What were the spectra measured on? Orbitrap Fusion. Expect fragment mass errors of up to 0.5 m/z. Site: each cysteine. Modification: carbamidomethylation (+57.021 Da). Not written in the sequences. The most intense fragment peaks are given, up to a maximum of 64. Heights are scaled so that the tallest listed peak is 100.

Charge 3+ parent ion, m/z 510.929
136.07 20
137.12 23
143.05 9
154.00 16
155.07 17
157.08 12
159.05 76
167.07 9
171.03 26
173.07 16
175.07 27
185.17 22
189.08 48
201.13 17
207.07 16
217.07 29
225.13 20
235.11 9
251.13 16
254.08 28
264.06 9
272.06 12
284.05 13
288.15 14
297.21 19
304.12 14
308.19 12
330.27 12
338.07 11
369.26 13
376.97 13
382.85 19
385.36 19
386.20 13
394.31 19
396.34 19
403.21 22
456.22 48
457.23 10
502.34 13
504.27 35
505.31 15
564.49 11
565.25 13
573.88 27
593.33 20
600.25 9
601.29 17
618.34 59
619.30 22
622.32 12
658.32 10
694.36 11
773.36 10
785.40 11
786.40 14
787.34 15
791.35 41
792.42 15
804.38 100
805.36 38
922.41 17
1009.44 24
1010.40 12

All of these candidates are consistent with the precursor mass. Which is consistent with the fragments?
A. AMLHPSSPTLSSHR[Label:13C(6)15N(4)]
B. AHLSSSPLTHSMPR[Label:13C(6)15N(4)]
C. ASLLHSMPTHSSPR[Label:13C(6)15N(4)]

C, i.e. ASLLHSMPTHSSPR[Label:13C(6)15N(4)]. How many b and y ions match? 2 for A, 4 for B and 15 for C.

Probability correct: 0.99
Peak assignments:
b2 159.05
y4 456.22
y7 791.35
b5-H2O 504.27
b3-H2O 254.08
y10^2+ 573.88
y9 1009.44
y1 185.17
y5 593.33
b4 385.36
y7^2+ 396.34
y5^2+ 297.21
y8 922.41
y7 M+1 792.42
y3 369.26
y9 M+1 1010.40
b3 272.06
y6 694.36
y4 M+1 457.23
y1-H2O 167.07